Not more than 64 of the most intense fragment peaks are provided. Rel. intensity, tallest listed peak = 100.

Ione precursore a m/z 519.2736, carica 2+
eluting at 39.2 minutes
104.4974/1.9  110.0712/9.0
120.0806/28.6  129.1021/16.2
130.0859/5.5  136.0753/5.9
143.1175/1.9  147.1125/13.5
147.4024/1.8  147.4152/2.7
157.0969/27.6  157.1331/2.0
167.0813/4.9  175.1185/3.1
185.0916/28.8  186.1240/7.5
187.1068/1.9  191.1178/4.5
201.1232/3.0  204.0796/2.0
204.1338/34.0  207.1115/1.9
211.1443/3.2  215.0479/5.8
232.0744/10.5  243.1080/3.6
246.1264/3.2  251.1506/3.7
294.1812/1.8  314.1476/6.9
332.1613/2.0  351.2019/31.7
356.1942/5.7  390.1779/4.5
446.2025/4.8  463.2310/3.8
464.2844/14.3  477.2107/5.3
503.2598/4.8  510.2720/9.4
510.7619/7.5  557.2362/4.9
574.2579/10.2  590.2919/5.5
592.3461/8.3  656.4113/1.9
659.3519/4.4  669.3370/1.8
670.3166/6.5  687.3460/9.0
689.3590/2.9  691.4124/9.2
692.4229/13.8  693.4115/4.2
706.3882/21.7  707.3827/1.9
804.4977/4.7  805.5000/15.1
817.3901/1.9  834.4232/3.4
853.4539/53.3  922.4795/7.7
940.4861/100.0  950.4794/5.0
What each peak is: Imm-F (120.0806), y1-H2O (129.1021), y1-NH3 (130.0859), y1 (147.1125), a2 (157.0969), b2-H2O (167.0813), b2 (185.0916), y2-H2O (186.1240), y2-NH3 (187.1068), y2 (204.1338), internal-NQ (243.1080), b3-H2O (314.1476), b3 (332.1613), y3 (351.2019), internal-NQL (356.1942), internal-FNQ (390.1779), b4 (446.2025), y4 (464.2844), internal-SFNQ (477.2107), internal-FNQL (503.2598), p-H2O++ (510.2720), p-NH3++ (510.7619), b5-NH3 (557.2362), b5 (574.2579), y5 (592.3461), a6 (659.3519), b6-H2O (669.3370), b6-NH3 (670.3166), b6 (687.3460), y6-NH3 (689.3590), y6 (706.3882), y6 isotope (707.3827), b7-NH3 (817.3901), y7 (853.4539), y8-H2O (922.4795), y8 (940.4861)
Candidate peptides:
  PSFNQLFGK | 99%
Bonds covered: 8 of 8
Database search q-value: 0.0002
Observed mass: 1036.533 Da
Specificity: one end was not made by the enzyme
Residues whose order the peaks leave open: none

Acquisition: Conditions of this sample: run type: standard; material: synthetic tryptic peptide pool. Precursors were fragmented using HCD; instrument: Orbitrap Fusion ETD. Sample: chemically synthesised peptides.